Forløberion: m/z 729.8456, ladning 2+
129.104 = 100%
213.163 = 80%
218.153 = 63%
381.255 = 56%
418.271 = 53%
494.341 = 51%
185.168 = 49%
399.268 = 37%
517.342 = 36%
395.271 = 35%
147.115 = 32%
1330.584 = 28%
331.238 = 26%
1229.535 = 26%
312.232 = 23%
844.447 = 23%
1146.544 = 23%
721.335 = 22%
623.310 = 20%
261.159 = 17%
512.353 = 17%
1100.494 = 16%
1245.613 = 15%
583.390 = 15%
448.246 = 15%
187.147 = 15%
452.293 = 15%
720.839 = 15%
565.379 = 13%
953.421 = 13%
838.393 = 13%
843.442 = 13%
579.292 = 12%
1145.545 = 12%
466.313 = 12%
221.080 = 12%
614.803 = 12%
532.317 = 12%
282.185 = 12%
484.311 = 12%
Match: KTEFDC[Carbamidomethyl]VMTEAK
ID confidence: 99%
Modifications: carbamidomethylation on C6; Formula: C61H99N15O22S2; Calculated monoisotopic mass: 1457.6531 Da; Mass error: +16.2 ppm; Intensity explained: 33%; Cleavages seen: 9 of 11; Protein match: Carbonic anhydrase (BTBSAS_10144, A0A1D2KNE6); Residues: 62-73; Organism: Brochothrix thermosphacta; Measured neutral mass: 1457.677 Da; Residues whose order the peaks leave open: C6-V7, T9-E10
Fragment ions:
129.104,y1-H2O
218.153,y2
147.115,y1
1330.584,y11
1229.535,y10
721.335,p-NH3²⁺
1100.494,y9
448.246,y4
720.839,p-H2O²⁺
953.421,y8
838.393,y7
579.292,y5

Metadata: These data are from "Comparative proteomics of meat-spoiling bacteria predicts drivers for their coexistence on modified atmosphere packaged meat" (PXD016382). Conditions of this sample: material: bacterial cells; medium: meat simulation medium; time: exponential growth phase. Proteolysis was carried out with trypsin. Instrument used: Q Exactive HF-X. Fragmentation used: HCD.